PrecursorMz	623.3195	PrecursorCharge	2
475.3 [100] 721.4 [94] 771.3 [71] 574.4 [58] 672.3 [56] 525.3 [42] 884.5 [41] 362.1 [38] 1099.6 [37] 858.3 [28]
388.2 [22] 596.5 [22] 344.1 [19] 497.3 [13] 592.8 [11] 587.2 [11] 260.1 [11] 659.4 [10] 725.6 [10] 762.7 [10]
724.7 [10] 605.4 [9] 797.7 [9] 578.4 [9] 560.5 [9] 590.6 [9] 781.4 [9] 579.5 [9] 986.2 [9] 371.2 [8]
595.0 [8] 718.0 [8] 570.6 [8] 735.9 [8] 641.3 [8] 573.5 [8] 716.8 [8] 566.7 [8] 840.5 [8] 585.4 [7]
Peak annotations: {"260.1": "y2", "388.2": "y3", "475.3": "y4", "574.4": "y5", "721.4": "y6", "884.5": "y7", "362.1": "b2", "525.3": "b3", "672.3": "b4", "771.3": "b5", "858.3": "b6", "1099.6": "b8", "371.2": "y3-17", "344.1": "b2-18", "840.5": "b6-18", "497.3": "a3"}
Best match: [Formyl]-FWYFVSQLK
Chance of being right: 90%
Close rivals: nothing close
Modifications: formylation on the N-terminus
Precursor mass error: +1.2 ppm
Precursor neutral mass: 1244.624 Da

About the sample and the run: Organisms in this study: Mus musculus and Rattus norvegicus. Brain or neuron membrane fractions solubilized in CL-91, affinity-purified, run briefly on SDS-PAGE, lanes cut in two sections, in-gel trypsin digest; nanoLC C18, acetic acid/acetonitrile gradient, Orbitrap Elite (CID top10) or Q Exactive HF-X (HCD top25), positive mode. Peptides were produced with trypsin as the protease. Fragment tolerance: 0.5 m/z.